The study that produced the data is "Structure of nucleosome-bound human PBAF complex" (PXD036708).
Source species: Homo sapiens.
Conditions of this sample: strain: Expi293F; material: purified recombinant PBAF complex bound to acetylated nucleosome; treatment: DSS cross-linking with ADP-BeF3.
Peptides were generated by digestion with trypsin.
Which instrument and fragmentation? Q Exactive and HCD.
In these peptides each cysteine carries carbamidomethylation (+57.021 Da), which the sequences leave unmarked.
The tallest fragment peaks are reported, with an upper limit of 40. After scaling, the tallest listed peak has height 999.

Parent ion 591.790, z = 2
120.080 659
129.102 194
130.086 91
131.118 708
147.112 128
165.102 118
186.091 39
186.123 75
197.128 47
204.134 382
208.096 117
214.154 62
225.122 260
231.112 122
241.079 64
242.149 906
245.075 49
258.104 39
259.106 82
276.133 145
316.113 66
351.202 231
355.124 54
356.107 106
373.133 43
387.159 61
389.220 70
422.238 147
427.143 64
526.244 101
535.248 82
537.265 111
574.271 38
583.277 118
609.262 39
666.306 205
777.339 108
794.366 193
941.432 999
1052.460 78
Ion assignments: 147.11 = y1 +K, 204.13 = y2 +G, 351.20 = y3 +F, 422.24 = y4 +A, 537.27 = y5 +D, 666.31 = y6 +E, 794.37 = y7 +Q, 941.43 = y8 +F, 535.25 = y9(2+) +Q, 242.15 = b2 +LQ, 389.22 = b3 +F, 129.10 = y1-H2O, 130.09 = y1-NH3, 186.12 = y2-H2O, 777.34 = y7-NH3, 1052.46 = y9-NH3, 526.24 = y9-H2O(2+), 225.12 = b2-NH3, 214.15 = a2, 583.28 = precursor-NH3(2+), 245.08 = int. ED, 276.13 = int. QF, 316.11 = int. EDA, 355.12 = int. QED-H2O, 373.13 = int. QED, 120.08 = immonium F
Top hit: LQFQEDAFGK - 0.99
Chemical formula: C54H79N13O17
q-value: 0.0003
Source protein: SWI/SNF complex subunit SMARCC1 (SMARCC1, Q92922)
Location: 85-94
Species: Homo sapiens
Precursor neutral mass: 1181.565 Da
Order not shown by the fragments: none